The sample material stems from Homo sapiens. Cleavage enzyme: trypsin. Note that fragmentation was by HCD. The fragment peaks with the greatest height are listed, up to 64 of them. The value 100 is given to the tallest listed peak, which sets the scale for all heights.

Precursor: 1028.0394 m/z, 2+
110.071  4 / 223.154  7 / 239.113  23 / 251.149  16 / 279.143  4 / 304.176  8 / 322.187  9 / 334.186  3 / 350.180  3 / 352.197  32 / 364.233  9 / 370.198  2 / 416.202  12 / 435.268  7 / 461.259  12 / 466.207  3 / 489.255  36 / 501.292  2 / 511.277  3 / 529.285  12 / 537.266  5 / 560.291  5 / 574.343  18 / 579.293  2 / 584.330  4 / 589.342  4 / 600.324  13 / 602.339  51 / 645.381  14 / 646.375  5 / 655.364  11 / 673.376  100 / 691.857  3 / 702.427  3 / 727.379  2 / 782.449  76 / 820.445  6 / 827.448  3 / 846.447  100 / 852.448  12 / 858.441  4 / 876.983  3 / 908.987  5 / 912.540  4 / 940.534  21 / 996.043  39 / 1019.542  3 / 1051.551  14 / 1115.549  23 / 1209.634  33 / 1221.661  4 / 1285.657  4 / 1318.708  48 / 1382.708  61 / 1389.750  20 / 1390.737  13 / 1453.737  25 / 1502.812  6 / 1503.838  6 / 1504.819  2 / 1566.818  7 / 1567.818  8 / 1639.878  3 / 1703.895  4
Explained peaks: y4 at 466.207, y5 +I at 579.293, y8 +PGI at 846.447, y11 +PGD at 1115.549, y13 +GL at 1285.657, y14 +P at 1382.708, y14++ at 691.857, y15 +A at 1453.737, y15++ at 727.379, y16 +L at 1566.818, y17 +H at 1703.895, y17++ at 852.448, y18++ +I at 908.987, b2 +TH at 239.113, b3 +I at 352.197, b4 +H at 489.255, b5 +L at 602.339, b6 +A at 673.376, b8 +PG at 827.448, b9 +L at 940.534, b12 +PGD at 1209.634, y8-CH4SO at 782.449, y11-CH4SO at 1051.551, y13-CH4SO at 1221.661, y14-CH4SO at 1318.708, y15-CH4SO at 1389.750, y17-CH4SO at 1639.878, y17-CH4SO++ at 820.445, y18-CH4SO++ at 876.983, b3-H2O at 334.186, b5-H2O at 584.330, b6-H2O at 655.364, a4 at 461.259, a5 at 574.343, a6 at 645.381, a9 at 912.540, parent-CH4SO++ at 996.043, HI-CO internal at 223.154, HI internal at 251.149, HLA internal at 322.187, IHL internal at 364.233, IHLA internal at 435.268, HIHL internal at 501.292, PGLPGD internal at 537.266, imm H at 110.071, y16 isotope at 1567.818
Proposed sequence: THIHLAPGLPGDPGIISGM[Oxidation]R
P(correct): 99%
Close rivals: none found
Chemical formula: C90H147N27O26S
Calculated monoisotopic mass: 2054.0731 Da
Backbone bonds with an ion: 11 of 19
Taxon: Homo sapiens
Neutral mass: 2054.064 Da